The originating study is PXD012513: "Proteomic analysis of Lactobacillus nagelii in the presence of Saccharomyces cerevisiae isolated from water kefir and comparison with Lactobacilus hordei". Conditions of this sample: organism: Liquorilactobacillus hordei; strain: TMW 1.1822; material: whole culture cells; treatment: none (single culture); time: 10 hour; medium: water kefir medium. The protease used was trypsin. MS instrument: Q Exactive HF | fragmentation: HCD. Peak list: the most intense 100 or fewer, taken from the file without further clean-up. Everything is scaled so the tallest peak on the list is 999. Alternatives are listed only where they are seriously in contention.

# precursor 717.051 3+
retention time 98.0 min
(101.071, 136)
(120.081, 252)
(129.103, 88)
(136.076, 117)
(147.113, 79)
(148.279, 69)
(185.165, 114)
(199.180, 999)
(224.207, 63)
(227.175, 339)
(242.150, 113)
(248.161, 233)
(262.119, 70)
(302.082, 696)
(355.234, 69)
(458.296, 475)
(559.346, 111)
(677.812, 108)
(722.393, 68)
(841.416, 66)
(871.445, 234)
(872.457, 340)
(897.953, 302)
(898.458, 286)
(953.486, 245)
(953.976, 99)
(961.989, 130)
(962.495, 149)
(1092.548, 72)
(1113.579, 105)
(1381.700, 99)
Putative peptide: LLQLNSVHMYDLYTPITK
Match confidence: secure
Lower-ranked matches: n/a
Mods: none; Monoisotopic mass: 2148.1289 Da; Backbone bonds with an ion: 8 of 17; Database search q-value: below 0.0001; From protein: Oligopeptidase F (BSQ49_03275, A0A3Q8C8Z4); Stretches of unproven order: N5-M9, Y10-Y13, P15-I16
Marked peaks:
101.071  imm(Q)
129.103  y_1-H2O
136.076  imm(Y)
147.113  y_1
199.180  a_2
227.175  b_2
242.150  LQ internal
248.161  y_2
355.234  b_3
458.296  y_4
559.346  y_5
841.416  y_14^2
897.953  y_15^2
898.458  y_15^2 isotope
961.989  y_16^2
962.495  y_16^2 isotope
1113.579  y_9